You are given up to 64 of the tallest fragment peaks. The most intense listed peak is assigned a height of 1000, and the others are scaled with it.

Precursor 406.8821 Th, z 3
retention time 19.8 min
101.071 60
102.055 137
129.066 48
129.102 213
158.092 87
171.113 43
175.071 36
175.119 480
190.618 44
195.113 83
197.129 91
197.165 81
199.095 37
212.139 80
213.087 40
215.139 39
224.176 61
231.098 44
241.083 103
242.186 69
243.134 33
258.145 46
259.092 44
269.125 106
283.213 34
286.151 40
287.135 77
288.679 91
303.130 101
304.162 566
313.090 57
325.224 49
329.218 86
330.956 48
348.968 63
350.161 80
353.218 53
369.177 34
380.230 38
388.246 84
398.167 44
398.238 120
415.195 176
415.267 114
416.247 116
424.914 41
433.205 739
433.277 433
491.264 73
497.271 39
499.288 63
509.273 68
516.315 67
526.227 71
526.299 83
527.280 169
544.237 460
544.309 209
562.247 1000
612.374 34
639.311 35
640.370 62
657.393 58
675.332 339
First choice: KLSSQLEEER (firm)
Modified residues: none
Mass error: -0.6 ppm
Explained intensity: 69%
Bond coverage: 8 of 9
Neutral mass: 1217.624 Da
Order taken from the database: K1-L2
Peak identities: 101.071 is imm Q; 102.055 is imm E; 158.092 is y1-NH3; 175.071 is internal-SS; 175.119 is y1; 215.139 is internal-LE-CO; 224.176 is b2-H2O; 231.098 is internal-EE-CO; 241.083 is internal-EE-H2O; 242.186 is b2; 243.134 is internal-LE; 259.092 is internal-EE; 286.151 is y2-H2O; 287.135 is y2-NH3; 303.130 is internal-SSQ; 304.162 is y2; 329.218 is b3; 398.238 is b4-H2O; 415.195 is y3-H2O; 416.247 is b4; 433.205 is y3; 516.315 is a5; 526.299 is b5-H2O; 527.280 is b5-NH3; 544.237 is y4-H2O; 544.309 is b5; 562.247 is y4; 640.370 is b6-NH3; 657.393 is b6; 675.332 is y5

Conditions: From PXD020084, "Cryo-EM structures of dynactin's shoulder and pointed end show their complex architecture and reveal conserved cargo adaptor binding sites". Derived from Homo sapiens. Protein digestion was performed with trypsin. Source instrument: Orbitrap Fusion Lumos.